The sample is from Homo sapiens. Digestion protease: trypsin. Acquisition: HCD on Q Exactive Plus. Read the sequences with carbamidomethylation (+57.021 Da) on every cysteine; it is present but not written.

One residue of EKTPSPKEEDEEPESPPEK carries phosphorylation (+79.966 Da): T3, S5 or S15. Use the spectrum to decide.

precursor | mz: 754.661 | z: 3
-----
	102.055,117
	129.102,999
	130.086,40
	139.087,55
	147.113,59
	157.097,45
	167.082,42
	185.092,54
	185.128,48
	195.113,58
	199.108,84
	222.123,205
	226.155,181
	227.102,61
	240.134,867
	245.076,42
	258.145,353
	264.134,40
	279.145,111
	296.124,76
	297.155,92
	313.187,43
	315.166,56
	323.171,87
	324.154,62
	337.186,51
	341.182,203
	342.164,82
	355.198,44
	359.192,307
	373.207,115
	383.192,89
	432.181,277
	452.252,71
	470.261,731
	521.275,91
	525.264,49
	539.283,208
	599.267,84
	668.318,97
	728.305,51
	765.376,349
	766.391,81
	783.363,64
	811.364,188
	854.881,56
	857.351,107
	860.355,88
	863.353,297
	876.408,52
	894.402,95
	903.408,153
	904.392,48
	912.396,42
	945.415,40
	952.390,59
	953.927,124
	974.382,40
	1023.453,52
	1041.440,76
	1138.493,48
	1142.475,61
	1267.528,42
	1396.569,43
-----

When tested against y7(2+) at 432.181, y14(2+) at 860.355 and y7 at 863.353, the placement at S15 holds and the placement at S5 does not. b3 at 359.192, y7(2+) at 432.181 and y7 at 863.353: consistent with S15, not with T3. The site is S15: EKTPSPKEEDEEPES[Phospho]PPEK.

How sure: 0.99
Identified fragments:
147.11	y1
373.21	y3
470.26	y4
863.35	y7
432.18	y7(2+)
860.36	y14(2+)
952.39	y16(2+)
258.15	b2
359.19	b3
129.10	y1-H2O
130.09	y1-NH3
355.20	y3-H2O
452.25	y4-H2O
539.28	y5-H3PO4
668.32	y6-H3PO4
765.38	y7-H3PO4
383.19	y7-H3PO4(2+)
974.38	y8-H2O
1023.45	y9-H3PO4
1138.49	y10-H3PO4
1267.53	y11-H3PO4
1396.57	y12-H3PO4
811.36	y14-H3PO4(2+)
854.88	y15-H3PO4(2+)
903.41	y16-H3PO4(2+)
953.93	y17-H3PO4(2+)
240.13	b2-H2O
341.18	b3-H2O
342.16	b3-NH3
525.26	b5-H2O
102.06	a1
157.10	int. PS-CO
167.08	int. PS-H2O
185.09	int. PS
195.11	int. PP
199.11	int. TP
226.16	int. PK
227.10	int. EP
245.08	int. ED
313.19	int. SPK
324.15	int. PPE
599.27	int. PKEED
728.31	int. PKEEDE